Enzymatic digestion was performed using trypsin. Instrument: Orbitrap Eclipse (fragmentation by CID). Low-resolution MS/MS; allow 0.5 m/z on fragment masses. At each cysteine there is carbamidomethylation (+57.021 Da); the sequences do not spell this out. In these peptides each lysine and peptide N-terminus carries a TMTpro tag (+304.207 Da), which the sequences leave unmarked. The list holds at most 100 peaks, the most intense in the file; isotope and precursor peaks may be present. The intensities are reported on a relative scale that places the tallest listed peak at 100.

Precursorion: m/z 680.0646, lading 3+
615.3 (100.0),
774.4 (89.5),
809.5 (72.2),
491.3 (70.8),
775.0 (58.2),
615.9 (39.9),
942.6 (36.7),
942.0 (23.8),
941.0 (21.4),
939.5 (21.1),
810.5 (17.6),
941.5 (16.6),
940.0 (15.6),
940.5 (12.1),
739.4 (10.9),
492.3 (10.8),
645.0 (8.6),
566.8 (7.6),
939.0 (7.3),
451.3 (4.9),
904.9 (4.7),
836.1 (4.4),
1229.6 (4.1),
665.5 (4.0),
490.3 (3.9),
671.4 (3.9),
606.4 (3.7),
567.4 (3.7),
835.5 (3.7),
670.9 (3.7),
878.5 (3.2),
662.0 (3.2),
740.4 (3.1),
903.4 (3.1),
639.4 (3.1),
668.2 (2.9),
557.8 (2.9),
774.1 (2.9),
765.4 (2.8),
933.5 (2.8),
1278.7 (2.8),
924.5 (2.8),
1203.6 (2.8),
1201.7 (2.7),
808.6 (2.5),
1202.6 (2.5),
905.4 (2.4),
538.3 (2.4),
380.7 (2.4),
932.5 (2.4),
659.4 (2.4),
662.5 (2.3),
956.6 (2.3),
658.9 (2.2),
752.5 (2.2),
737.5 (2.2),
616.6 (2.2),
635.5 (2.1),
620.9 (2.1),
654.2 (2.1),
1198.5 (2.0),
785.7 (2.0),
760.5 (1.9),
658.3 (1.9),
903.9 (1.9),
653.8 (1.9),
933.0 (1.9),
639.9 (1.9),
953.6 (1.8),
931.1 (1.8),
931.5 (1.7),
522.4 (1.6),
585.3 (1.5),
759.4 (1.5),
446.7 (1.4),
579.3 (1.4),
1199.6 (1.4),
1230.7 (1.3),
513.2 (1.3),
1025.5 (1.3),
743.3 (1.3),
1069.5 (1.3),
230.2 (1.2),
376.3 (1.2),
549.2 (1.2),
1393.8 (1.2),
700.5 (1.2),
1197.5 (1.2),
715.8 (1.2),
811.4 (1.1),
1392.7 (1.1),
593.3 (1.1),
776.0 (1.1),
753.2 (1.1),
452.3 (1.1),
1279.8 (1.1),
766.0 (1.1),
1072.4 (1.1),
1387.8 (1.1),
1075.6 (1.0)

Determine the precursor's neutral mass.
In daltons, 2037.172, from (m/z − 1.00728) × 3.

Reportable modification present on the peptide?
None to report.

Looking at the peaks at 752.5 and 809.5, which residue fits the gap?
Observed 57.0, residue mass 57.0, matched to glycine (G).

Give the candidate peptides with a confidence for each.
ADIRPGVTDGLTSK (good); else ADLRPGVTDGLTSK (speculative)
Mass alone cannot separate the I and L versions.

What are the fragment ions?
451.3 → y_1
452.3 → y_1 isotope
491.3 → b_2
492.3 → b_2 isotope
538.3 → y_2
557.8 → b_8++
615.3 → b_9++
639.4 → y_3
752.5 → y_4
774.4 → y_12++
809.5 → y_5
810.5 → y_5 isotope
924.5 → y_6
1229.6 → b_9
1230.7 → b_9 isotope
1278.7 → y_10
1279.8 → y_10 isotope

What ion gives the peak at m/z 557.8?
The annotation at m/z 557.8 is b_8++, which stands for the first 8 residues (ADIRPGVT), charge 2+.

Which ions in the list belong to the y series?
y1, y2, y3, y4, y5, y6, y10 and y12.

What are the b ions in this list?
b2, b8 and b9.